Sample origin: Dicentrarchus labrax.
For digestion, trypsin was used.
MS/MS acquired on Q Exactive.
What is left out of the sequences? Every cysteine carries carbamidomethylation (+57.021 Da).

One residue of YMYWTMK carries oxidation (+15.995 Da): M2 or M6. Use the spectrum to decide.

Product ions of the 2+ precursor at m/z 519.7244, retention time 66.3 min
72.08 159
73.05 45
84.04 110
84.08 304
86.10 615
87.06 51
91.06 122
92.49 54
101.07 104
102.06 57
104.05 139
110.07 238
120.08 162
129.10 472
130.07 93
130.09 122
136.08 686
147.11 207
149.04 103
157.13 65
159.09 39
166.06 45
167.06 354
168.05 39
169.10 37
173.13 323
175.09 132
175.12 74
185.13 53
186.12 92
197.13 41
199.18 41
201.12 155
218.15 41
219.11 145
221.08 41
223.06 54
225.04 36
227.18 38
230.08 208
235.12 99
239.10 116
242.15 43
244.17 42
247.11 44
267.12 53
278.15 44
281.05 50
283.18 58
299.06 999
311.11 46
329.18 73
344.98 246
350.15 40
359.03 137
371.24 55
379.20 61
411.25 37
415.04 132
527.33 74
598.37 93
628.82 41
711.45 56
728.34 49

The site is M2, that is, YM(+15.99)YWTMK. M2 accounts for b2 at 311.11, y3 at 379.20 and y5 at 728.34, which M6 cannot do.

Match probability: 98%
Assignments:
136.08 immonium Y
129.10 y1-H2O
84.08 immonium K-NH3
147.11 y1
104.05 immonium M
130.09 y1-NH3
379.20 y3
728.34 y5
311.11 b2
278.15 y2
247.11 b2-CH4SO
159.09 immonium W